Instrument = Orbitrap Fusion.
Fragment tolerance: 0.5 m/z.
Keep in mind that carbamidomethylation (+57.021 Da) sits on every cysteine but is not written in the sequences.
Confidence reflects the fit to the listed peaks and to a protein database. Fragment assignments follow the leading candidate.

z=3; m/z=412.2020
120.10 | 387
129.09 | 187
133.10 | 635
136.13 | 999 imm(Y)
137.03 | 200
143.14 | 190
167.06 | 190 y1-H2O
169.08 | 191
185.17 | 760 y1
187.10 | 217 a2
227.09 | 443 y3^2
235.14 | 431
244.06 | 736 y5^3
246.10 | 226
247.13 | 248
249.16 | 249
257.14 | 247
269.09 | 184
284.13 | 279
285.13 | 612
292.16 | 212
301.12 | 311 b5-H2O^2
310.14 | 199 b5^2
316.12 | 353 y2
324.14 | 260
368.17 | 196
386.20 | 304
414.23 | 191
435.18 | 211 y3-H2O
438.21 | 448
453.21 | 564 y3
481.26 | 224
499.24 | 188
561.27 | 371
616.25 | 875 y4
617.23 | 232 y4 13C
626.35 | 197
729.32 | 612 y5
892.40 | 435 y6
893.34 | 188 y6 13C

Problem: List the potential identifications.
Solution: VDQYLYHMR(+10) [almost certain, 99%]

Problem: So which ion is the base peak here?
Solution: m/z 136.13 is due to imm(Y), that is, the immonium ion of tyrosine.

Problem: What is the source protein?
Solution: Hexokinase-2 (HK2, P52789), residues 22 to 30.

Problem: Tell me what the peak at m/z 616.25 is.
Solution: m/z 616.25 is y4: the last 4 residues (YHMR), charge 1+.